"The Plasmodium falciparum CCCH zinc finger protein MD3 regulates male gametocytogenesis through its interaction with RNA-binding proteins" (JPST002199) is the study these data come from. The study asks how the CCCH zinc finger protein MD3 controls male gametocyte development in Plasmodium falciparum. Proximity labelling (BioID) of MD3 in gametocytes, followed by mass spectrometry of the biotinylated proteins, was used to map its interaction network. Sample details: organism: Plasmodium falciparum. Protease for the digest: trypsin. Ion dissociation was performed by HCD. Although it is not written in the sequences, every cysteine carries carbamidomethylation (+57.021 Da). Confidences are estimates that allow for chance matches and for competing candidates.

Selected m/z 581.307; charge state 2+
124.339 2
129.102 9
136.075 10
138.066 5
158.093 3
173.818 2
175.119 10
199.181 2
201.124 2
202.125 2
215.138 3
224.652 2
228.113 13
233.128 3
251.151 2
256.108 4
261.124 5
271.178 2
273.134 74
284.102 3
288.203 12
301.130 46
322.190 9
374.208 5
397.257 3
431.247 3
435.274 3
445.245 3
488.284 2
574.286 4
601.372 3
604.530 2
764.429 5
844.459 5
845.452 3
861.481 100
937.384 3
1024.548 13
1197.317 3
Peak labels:
* 175.119 = y1
* 288.203 = y2
* 488.284 = y4
* 601.372 = y5
* 764.429 = y6
* 861.481 = y7
* 431.247 = y7++
* 1024.548 = y8
* 301.130 = b2
* 158.093 = y1-NH3
* 271.178 = y2-NH3
* 374.208 = y6-NH3++
* 844.459 = y7-NH3
* 273.134 = a2
* 233.128 = int(YP-CO)
* 261.124 = int(YP)
* 445.245 = int(PYLA)
* 574.286 = int(PYLAE)
* 136.075 = Y immonium
Suggested sequence: HYPYLAELR
Probability: 0.99
Formula: C55H80N14O14; Monoisotopic mass: 1160.5978 Da; Share of listed intensity explained: 81%; Cleavages seen: 7 of 8; Residues the ladder does not order: A6-E7